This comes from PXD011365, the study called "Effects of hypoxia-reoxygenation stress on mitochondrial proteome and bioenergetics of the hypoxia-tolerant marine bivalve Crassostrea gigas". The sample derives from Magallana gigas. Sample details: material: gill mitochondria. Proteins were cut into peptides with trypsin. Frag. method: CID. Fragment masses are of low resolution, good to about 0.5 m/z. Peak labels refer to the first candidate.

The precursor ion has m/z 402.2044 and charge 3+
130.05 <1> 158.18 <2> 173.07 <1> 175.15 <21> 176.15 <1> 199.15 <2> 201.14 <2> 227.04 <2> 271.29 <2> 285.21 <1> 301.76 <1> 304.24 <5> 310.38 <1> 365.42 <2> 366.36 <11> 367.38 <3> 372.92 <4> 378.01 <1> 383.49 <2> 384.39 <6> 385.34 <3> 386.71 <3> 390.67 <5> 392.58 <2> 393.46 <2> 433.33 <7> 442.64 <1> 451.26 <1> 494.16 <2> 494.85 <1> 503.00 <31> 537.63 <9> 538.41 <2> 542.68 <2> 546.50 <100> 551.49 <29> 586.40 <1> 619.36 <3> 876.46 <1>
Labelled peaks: y1 (175.15), b2 (201.14), y2 (304.24), b6^2 (386.71), y3 (433.33), y7^2 (503.00), y8-H2O^2 or y8-NH3^2 (537.63), y8^2 (546.50), b5 (586.40), y4 (619.36), y6 (876.46)
Candidate: LSKEQWEER, probability 0.99
PTMs: none
Calculated mass: 1203.5884 Da
Precursor error: +2.5 ppm
Bond coverage: 7 of 8
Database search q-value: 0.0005
Precursor neutral mass: 1203.591 Da
Order taken from the database: E4-Q5